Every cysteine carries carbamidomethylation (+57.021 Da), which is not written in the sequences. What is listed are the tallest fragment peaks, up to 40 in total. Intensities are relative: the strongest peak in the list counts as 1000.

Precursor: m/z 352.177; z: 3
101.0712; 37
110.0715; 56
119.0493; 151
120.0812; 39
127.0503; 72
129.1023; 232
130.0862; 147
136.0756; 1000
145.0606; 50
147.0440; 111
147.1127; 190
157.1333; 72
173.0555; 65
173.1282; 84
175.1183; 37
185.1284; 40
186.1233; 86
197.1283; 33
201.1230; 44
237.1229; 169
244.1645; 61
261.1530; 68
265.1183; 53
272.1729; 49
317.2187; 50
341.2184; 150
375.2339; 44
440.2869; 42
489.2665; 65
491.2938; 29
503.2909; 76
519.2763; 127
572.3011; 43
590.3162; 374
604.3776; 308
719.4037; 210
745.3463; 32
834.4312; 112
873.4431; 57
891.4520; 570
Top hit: YGDDLRSTK [firm]
Elemental formula: C44H71N13O17
Intensity explained: 57%
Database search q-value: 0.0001
Fragment assignments:
101.0712; 37 n/a
110.0715; 56 n/a
119.0493; 151 n/a
120.0812; 39 n/a
127.0503; 72 n/a
129.1023; 232 y(1)-H2O
130.0862; 147 y(1)-NH3
136.0756; 1000 imm(Y)
145.0606; 50 internal-GD-CO
147.0440; 111 n/a
147.1127; 190 y(1)
157.1333; 72 n/a
173.0555; 65 internal-GD
173.1282; 84 n/a
175.1183; 37 n/a
185.1284; 40 n/a
186.1233; 86 n/a
197.1283; 33 n/a
201.1230; 44 n/a
237.1229; 169 n/a
244.1645; 61 n/a
261.1530; 68 n/a
265.1183; 53 n/a
272.1729; 49 n/a
317.2187; 50 n/a
341.2184; 150 n/a
375.2339; 44 n/a
440.2869; 42 n/a
489.2665; 65 n/a
491.2938; 29 y(4)
503.2909; 76 n/a
519.2763; 127 n/a
572.3011; 43 n/a
590.3162; 374 n/a
604.3776; 308 y(5)
719.4037; 210 y(6)
745.3463; 32 n/a
834.4312; 112 y(7)
873.4431; 57 y(8)-H2O
891.4520; 570 y(8)

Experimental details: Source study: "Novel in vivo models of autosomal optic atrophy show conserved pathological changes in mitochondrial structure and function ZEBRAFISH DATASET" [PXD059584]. The sample was taken from Danio rerio. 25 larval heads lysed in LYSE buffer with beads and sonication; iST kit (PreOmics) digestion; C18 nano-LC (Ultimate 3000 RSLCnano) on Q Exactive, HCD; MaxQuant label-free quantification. Proteolysis: trypsin. The data come from Q Exactive. These are deconvoluted peaks, so an ion of higher charge, the precursor included, can appear at its 1+ m/z.